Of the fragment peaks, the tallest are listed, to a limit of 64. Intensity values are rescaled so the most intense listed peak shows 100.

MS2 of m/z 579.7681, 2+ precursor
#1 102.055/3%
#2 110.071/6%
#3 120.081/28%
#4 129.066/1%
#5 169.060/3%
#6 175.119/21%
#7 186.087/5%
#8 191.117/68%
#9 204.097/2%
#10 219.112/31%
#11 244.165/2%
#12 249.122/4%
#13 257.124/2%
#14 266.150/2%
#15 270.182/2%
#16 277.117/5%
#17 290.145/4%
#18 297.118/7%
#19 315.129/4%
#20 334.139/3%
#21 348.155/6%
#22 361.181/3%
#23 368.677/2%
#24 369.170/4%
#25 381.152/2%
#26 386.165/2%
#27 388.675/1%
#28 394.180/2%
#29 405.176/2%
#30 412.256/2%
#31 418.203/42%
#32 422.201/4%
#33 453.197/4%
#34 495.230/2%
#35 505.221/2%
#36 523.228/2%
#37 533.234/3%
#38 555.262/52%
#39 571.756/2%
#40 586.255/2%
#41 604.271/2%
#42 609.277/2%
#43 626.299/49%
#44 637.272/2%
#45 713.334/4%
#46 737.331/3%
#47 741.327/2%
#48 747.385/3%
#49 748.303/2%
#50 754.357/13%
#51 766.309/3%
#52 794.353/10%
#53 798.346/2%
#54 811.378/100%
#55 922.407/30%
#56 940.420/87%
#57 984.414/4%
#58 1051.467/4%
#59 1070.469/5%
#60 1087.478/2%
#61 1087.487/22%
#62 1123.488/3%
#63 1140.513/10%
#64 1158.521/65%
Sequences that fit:
  AFEGQAHGADR (99%)
Modified residues: none
Molecular formula: C48H71N17O17
Theoretical neutral mass: 1157.5214 Da
Error: +0.2 ppm
Explained intensity: 93%
Bonds covered: 10 of 10
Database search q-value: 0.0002
Residues the ladder does not order: none
Peak labels: Imm-E at 102.055, Imm-H at 110.071, Imm-F at 120.081, int(GA) at 129.066, y1 at 175.119, int(GQ) at 186.087, a2 at 191.117, b2 at 219.112, int(FE-CO) at 249.122, int(GQA) at 257.124, int(FE) at 277.117, y2 at 290.145, int(EGQ-H2O) at 297.118, int(EGQ) at 315.129, int(FEG) at 334.139, b3 at 348.155, y3 at 361.181, y7-H2O 2+ at 368.677, y7-NH3 2+ at 369.170, int(HGAD) at 381.152, int(EGQA) at 386.165, int(GQAH) at 394.180, b4 at 405.176, y4 at 418.203, b5 at 533.234, y5 at 555.262, b6-H2O at 586.255, b6 at 604.271, y6-NH3 at 609.277, y6 at 626.299, a7 at 713.334, y7-NH3 at 737.331, b7 at 741.327, y7 at 754.357, y8-NH3 at 794.353, b8 at 798.346, y8 at 811.378, y9-H2O at 922.407, y9 at 940.420, b10 at 984.414, y10-NH3 at 1070.469, y10 at 1087.487, parent at 1158.521

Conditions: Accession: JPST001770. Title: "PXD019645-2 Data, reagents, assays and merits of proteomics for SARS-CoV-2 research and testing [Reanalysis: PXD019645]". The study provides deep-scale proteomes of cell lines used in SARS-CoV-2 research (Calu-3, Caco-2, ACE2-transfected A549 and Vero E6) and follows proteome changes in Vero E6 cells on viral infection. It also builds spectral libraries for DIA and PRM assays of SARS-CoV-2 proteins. The proteins underwent trypsin digestion. Instrument: Orbitrap Fusion Lumos.